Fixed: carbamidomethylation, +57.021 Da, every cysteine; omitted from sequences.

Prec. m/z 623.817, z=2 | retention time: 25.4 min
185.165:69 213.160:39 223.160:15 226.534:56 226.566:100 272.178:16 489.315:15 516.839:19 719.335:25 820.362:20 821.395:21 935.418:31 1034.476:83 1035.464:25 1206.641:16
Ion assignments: y6 719.335, y8 935.418, y9 1034.476, b2 213.160, a2 185.165
Putative peptide: VIVDTSEEQAR
Certainty: good
PTMs: none; Formula: C51H87N15O21; Calculated mass: 1245.6201 Da; Bonds covered: 3 of 10; Taxon: Fervidobacterium gondwanense; Measured neutral mass: 1245.619 Da

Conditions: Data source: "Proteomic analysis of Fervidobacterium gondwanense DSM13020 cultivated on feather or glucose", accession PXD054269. The sample was sourced from Fervidobacterium gondwanense DSM 13020. Sample conditions: strain: DSM 13020; genome: CP126501. The proteins were cleaved with trypsin. Note that the instrument was Orbitrap Exploris 480.